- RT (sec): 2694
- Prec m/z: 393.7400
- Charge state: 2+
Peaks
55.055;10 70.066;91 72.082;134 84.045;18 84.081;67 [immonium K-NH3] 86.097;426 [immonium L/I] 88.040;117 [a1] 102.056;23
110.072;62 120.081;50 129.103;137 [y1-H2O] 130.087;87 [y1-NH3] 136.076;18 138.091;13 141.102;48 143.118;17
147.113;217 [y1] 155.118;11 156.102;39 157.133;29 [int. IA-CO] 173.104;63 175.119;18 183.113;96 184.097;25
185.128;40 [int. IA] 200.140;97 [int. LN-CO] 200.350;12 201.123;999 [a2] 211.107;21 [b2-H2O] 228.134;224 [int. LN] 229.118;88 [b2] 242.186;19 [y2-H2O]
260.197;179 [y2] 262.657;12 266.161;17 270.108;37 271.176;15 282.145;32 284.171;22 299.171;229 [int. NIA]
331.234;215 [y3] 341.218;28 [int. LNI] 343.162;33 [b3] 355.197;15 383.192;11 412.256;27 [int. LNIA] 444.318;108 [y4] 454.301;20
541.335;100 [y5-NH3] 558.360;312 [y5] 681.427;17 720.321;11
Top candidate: DLNIALK (99%)
PTMs: none; Molecular formula: C35H63N9O11; Protein match: NAD(P)-dependent oxidoreductase (ykwC, A0A0B7GUF0); Neutral mass: 785.465 Da; Stretches of unproven order: D1-L2

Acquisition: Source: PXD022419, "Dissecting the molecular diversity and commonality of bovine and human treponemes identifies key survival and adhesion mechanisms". Recorded for this sample: organism: Treponema phagedenis; material: cell pellet. Proteins were cut into peptides with trypsin. Note that the instrument was Q Exactive.